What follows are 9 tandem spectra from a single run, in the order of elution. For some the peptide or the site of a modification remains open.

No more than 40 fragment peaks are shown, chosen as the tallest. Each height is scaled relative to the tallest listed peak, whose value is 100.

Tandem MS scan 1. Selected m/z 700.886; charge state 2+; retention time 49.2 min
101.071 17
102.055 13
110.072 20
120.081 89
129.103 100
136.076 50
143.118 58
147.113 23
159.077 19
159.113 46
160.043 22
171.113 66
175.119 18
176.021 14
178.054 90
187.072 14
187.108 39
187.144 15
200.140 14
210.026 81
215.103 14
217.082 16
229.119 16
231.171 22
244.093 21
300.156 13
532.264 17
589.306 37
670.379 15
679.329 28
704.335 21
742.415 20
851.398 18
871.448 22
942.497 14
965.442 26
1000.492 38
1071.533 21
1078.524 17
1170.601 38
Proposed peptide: VAEEKLGSQLDVL
Probability: 80%
Next best: none
Annotation: 231.171 [y2], 171.113 [b2], 300.156 [b3], 670.379 [b6], 942.497 [b9], 1170.601 [b11], 143.118 [a2], 101.071 [immonium Q], 102.055 [immonium E]

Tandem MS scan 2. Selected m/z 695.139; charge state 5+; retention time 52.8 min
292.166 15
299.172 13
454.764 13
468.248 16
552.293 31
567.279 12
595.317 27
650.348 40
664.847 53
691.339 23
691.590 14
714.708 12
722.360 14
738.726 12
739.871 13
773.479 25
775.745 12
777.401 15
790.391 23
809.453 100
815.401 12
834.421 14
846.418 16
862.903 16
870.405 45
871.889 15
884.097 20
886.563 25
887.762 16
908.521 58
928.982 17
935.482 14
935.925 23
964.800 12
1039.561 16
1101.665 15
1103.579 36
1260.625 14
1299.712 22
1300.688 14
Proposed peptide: QAVVDAVESGHIGGYSGDVWDPQPAPKDHPWR as its M+1 isotope
Probability: 90%
Next best: none
Annotation: 595.317 [y4], 935.482 [y7], 468.248 [y7++], 1103.579 [y9], 552.293 [y9++], 664.847 [y11++], 722.360 [y12++], 815.401 [y13++], 299.172 [b3], 567.279 [b6-NH3], 862.903 [b18-H2O++], 691.339 [parent-H2O^5]

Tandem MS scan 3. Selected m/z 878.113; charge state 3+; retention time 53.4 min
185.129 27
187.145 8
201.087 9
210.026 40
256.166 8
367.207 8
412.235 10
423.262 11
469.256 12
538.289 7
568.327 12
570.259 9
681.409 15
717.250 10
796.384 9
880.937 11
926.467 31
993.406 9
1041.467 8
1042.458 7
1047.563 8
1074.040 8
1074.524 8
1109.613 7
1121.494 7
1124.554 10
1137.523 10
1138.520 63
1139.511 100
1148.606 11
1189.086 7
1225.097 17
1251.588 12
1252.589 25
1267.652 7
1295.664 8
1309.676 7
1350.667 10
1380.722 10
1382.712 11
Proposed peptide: LAAETNNVGPWKVIPSQC[Carbamidomethyl]EN[Deamidated]YIK
Probability: 85%
Next best: none
Annotation: 423.262 [y3], 538.289 [y4], 1042.458 [y8], 1139.511 [y9], 570.259 [y9++], 1252.589 [y10], 1074.040 [y18++], 1124.554 [y19++], 1189.086 [y20++], 185.129 [b2], 256.166 [b3], 1380.722 [b13], 1121.494 [y9-H2O], 1251.588 [y22-NH3++], 796.384 [b8-NH3], 201.087 [AE internal], 412.235 [PWK internal], 469.256 [GPWK internal], 717.250 [PSQC[Carbamidomethyl]EN[Deamidated] internal]

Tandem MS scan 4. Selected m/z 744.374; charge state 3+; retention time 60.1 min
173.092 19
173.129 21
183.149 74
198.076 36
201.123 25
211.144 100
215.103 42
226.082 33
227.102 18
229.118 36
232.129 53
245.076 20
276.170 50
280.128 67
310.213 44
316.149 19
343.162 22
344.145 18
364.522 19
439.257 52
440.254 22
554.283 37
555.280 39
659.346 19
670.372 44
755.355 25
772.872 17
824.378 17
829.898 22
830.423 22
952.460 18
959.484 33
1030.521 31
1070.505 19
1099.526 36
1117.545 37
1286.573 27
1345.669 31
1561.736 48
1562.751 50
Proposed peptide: FKPLAGTDEASLDSEPLVENV
Probability: 90%
Next best: none
Annotation: 232.129 [y2], 670.372 [y6], 276.170 [b2], 959.484 [b9], 1030.521 [b10], 1117.545 [b11], 1345.669 [b13], 1561.736 [b15], 829.898 [b16++], 215.103 [y2-NH3], 343.162 [y3-H2O], 344.145 [y3-NH3], 1099.526 [b11-H2O], 310.213 [PLV internal], 316.149 [SLD internal], 439.257 [EPLV internal], 555.280 [PLAGTD internal], 1562.751 [b15 13C]

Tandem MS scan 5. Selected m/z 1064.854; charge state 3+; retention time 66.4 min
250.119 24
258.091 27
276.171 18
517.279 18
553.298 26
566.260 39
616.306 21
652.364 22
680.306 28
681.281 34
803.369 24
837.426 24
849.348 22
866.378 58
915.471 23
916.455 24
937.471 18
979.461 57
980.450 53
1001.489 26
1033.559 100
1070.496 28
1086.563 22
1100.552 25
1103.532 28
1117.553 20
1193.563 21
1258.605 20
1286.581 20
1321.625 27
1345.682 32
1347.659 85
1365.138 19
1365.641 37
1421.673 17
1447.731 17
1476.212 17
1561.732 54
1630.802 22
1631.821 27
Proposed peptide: FKPLAGTDEASLDSEPLVEN[Deamidated]VLWNGNM[Oxidation]TK
Probability: 75%
Next best: none
Annotation: 566.260 [y5], 680.306 [y6], 866.378 [y7], 979.461 [y8], 1193.563 [y10], 1421.673 [y12], 1631.821 [y14], 276.171 [b2], 1117.553 [b11], 1345.682 [b13], 1561.732 [b15], 616.306 [y6-CH4SO], 849.348 [y7-NH3], 915.471 [y8-CH4SO], 1258.605 [y11-CH4SO]

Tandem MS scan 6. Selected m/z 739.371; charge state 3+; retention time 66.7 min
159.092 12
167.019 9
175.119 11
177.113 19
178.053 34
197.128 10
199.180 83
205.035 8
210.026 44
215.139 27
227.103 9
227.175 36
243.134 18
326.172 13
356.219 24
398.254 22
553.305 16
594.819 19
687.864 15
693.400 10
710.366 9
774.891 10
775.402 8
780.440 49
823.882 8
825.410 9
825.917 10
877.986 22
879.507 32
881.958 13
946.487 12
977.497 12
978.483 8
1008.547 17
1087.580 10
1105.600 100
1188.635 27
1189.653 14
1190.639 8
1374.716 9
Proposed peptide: LIELTSSWT[Phospho]PEVSSFRVGK
Probability: 99%
Next best: none
Annotation: 693.400 [y6], 780.440 [y7], 879.507 [y8], 1008.547 [y9], 1105.600 [y10], 553.305 [y10++], 823.882 [y14++], 227.175 [b2], 356.219 [b3], 1087.580 [y10-H2O], 1188.635 [y11-H3PO4], 594.819 [y11-H3PO4++], 1374.716 [y12-H3PO4], 687.864 [y12-H3PO4++], 774.891 [y14-H3PO4++], 825.410 [y15-H3PO4++], 881.958 [y16-H3PO4++], 946.487 [y17-H3PO4++], 199.180 [a2], 197.128 [LT-H2O internal], 215.139 [LT internal], 227.103 [PE internal], 243.134 [IE internal], 326.172 [PEV internal], 159.092 [immonium W], 825.917 [y15-H3PO4++ 13C]

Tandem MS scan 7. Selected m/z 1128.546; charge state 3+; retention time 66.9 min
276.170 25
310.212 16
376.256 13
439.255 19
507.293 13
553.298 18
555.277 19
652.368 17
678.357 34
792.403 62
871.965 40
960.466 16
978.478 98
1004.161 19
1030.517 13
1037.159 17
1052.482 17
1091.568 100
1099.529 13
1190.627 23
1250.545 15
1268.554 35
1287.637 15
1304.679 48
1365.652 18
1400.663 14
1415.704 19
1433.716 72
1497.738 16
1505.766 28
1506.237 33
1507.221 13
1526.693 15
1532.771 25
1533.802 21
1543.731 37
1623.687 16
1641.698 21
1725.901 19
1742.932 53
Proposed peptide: FKPLAGTDEAS[Phospho]LDSEPLVENVLWNGNMTKK
Probability: 75%
Next best: FKPLAGTDEASLDS[Phospho]EPLVENVLWNGNMTKK [15%]
Annotation for the leading candidate: 376.256 [y3], 507.293 [y4], 678.357 [y6], 792.403 [y7], 978.478 [y8], 1091.568 [y9], 1190.627 [y10], 1304.679 [y11], 1433.716 [y12], 1532.771 [y13], 1742.932 [y15], 871.965 [y15++], 276.170 [b2], 1030.517 [b10], 1641.698 [b15], 960.466 [y8-H2O], 1287.637 [y11-NH3], 1415.704 [y12-H2O], 1725.901 [y15-NH3], 1400.663 [y26-H3PO4++], 1099.529 [b11-H3PO4], 1543.731 [b15-H3PO4], 1623.687 [b15-H2O], 310.212 [PLV internal], 439.255 [EPLV internal], 553.298 [PLVEN internal], 555.277 [PLAGTD internal], 652.368 [PLVENV internal]

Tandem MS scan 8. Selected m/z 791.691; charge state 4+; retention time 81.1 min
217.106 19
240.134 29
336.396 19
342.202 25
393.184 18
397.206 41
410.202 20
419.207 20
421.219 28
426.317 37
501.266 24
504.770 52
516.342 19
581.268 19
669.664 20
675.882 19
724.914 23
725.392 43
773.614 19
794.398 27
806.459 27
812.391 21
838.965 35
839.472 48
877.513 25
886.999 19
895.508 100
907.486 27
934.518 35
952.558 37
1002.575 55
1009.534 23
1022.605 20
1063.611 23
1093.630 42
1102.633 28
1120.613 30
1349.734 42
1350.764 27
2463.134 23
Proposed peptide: AYPLADSQLSITILDLVQQATNYKQLKK as its M+1 isotope
Probability: 90%
Next best: none
Annotation: 516.342 [y4], 1022.605 [y8], 1093.630 [y9], 1349.734 [y11], 724.914 [y12++], 838.965 [y14++], 895.508 [y15++], 1002.575 [y17++], 1102.633 [y19++], 886.999 [y15-NH3++], 342.202 [ILD internal], 397.206 [PLAD internal], 839.472 [y14++ 13C]

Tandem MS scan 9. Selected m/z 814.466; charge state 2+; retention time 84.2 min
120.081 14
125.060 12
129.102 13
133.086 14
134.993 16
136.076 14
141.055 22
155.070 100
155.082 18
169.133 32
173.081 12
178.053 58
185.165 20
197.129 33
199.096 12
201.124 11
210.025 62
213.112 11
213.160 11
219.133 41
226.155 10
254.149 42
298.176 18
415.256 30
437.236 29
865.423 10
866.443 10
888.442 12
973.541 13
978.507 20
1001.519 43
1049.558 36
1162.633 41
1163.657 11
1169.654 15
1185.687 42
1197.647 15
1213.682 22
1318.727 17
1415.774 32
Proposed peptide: VLPGVIALDEAIPVTV plus a sodium ion in place of a proton (+21.982 Da), site not determined
Probability: 90%
Next best: none
Annotation: 219.133 [y2], 415.256 [y4], 865.423 [y8], 978.507 [y9], 1049.558 [y10], 1162.633 [y11], 1318.727 [y13], 1415.774 [y14], 213.160 [b2], 1213.682 [b12], 201.124 [y2-H2O], 185.165 [a2], 1185.687 [a12], 254.149 [PGV internal], 298.176 [PVT internal]

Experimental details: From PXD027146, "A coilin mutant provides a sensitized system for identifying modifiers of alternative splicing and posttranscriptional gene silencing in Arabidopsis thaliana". The sample analysed here came from Arabidopsis thaliana. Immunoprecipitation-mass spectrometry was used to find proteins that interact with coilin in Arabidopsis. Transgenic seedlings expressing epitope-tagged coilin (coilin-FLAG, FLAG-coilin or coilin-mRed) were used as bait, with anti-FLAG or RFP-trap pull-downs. Recorded for this sample: strain: Col-0; material: seedlings; time: 2 weeks old. Digestion: trypsin. MS/MS on Q Exactive, fragmentation by HCD.